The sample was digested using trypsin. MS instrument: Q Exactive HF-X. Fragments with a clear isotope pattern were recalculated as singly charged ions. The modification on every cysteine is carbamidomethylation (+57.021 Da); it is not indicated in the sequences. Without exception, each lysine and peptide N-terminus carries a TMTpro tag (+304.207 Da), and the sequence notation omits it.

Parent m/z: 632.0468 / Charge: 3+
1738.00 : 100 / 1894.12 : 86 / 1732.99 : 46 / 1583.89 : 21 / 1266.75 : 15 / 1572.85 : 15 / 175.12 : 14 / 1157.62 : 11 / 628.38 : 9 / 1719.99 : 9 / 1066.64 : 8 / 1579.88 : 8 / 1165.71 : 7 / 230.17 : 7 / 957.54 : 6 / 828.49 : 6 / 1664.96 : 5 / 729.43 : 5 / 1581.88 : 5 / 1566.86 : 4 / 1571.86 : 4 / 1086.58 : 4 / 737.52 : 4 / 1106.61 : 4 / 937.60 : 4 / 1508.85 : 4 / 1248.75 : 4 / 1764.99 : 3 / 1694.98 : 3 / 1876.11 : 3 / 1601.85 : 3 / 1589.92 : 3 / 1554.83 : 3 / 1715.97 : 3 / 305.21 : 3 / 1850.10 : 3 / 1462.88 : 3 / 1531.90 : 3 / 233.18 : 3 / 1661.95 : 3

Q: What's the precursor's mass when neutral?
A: First m/z − 1.00728, then × 3: 1893.119 Da.

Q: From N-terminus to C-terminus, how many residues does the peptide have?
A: The peptide is 12 residues long.

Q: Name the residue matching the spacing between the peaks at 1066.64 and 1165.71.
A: The gap comes to 99.07. The residue that fits is valine (V), residue mass 99.07.

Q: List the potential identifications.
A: KAEEVTPVSAVR
Chance of being right: 99%

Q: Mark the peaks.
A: {"175.12": "y1+", "628.38": "y6+", "729.43": "y7+", "828.49": "y8+", "957.54": "y9+", "1086.58": "y10+", "1157.62": "y11+", "737.52": "b1+", "937.60": "b3+", "1066.64": "b4+", "1165.71": "b5+", "1266.75": "b6+", "1462.88": "b8+", "1248.75": "b6-H2O+", "1531.90": "b9-H2O+", "1894.12": "p+", "305.21": "cleaved tag"}